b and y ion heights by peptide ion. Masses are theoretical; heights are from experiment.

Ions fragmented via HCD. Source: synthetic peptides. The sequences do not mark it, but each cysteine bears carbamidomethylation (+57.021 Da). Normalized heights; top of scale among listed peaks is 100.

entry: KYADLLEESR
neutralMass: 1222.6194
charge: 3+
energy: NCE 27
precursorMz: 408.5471
peaks:
  - {mz: 175.119, intensity: 15, label: "y1"}
  - {mz: 262.151, intensity: 35, label: "y2"}
  - {mz: 292.166, intensity: 2, label: "b2"}
  - {mz: 317.164, intensity: 3, label: "y5++"}
  - {mz: 363.203, intensity: 5, label: "b3"}
  - {mz: 391.194, intensity: 35, label: "y3"}
  - {mz: 478.230, intensity: 23, label: "b4"}
  - {mz: 520.236, intensity: 100, label: "y4"}
  - {mz: 591.314, intensity: 55, label: "b5"}
  - {mz: 633.320, intensity: 10, label: "y5"}
  - {mz: 704.398, intensity: 9, label: "b6"}

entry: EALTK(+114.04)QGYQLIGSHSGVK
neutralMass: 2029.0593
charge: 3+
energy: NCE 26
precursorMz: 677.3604
peaks:
  - {mz: 147.113, intensity: 3, label: "y1"}
  - {mz: 201.087, intensity: 12, label: "b2"}
  - {mz: 303.203, intensity: 1, label: "y3"}
  - {mz: 307.666, intensity: 1, label: "y6++"}
  - {mz: 314.171, intensity: 4, label: "b3"}
  - {mz: 336.177, intensity: 3, label: "y7++"}
  - {mz: 390.235, intensity: 2, label: "y4"}
  - {mz: 392.719, intensity: 8, label: "y8++"}
  - {mz: 415.219, intensity: 2, label: "b4"}
  - {mz: 449.261, intensity: 3, label: "y9++"}
  - {mz: 513.291, intensity: 3, label: "y10++"}
  - {mz: 527.294, intensity: 3, label: "y5"}
  - {mz: 567.283, intensity: 5, label: "b9++"}
  - {mz: 594.822, intensity: 2, label: "y11++"}
  - {mz: 614.326, intensity: 5, label: "y6"}
  - {mz: 623.333, intensity: 8, label: "y12++"}
  - {mz: 623.825, intensity: 7, label: "b10++"}
  - {mz: 657.357, intensity: 2, label: "b5"}
  - {mz: 671.347, intensity: 100, label: "y7"}
  - {mz: 680.367, intensity: 1, label: "b11++"}
  - {mz: 687.362, intensity: 11, label: "y13++"}
  - {mz: 784.431, intensity: 30, label: "y8"}
  - {mz: 785.415, intensity: 9, label: "b6"}
  - {mz: 808.431, intensity: 18, label: "y14++"}
  - {mz: 842.437, intensity: 2, label: "b7"}
  - {mz: 858.955, intensity: 29, label: "y15++"}
  - {mz: 897.515, intensity: 17, label: "y9"}
  - {mz: 915.497, intensity: 15, label: "y16++"}
  - {mz: 951.016, intensity: 1, label: "y17++"}
  - {mz: 1005.500, intensity: 2, label: "b8"}
  - {mz: 1025.574, intensity: 4, label: "y10"}
  - {mz: 1133.559, intensity: 3, label: "b9"}
  - {mz: 1245.659, intensity: 1, label: "y12"}
  - {mz: 1246.643, intensity: 3, label: "b10"}

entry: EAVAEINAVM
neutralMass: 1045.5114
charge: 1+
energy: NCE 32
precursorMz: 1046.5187
peaks:
  - {mz: 201.087, intensity: 100, label: "b2"}
  - {mz: 300.155, intensity: 95, label: "b3"}
  - {mz: 371.193, intensity: 49, label: "b4"}
  - {mz: 500.235, intensity: 78, label: "b5"}
  - {mz: 613.319, intensity: 17, label: "b6"}
  - {mz: 727.362, intensity: 11, label: "b7"}
  - {mz: 798.399, intensity: 44, label: "b8"}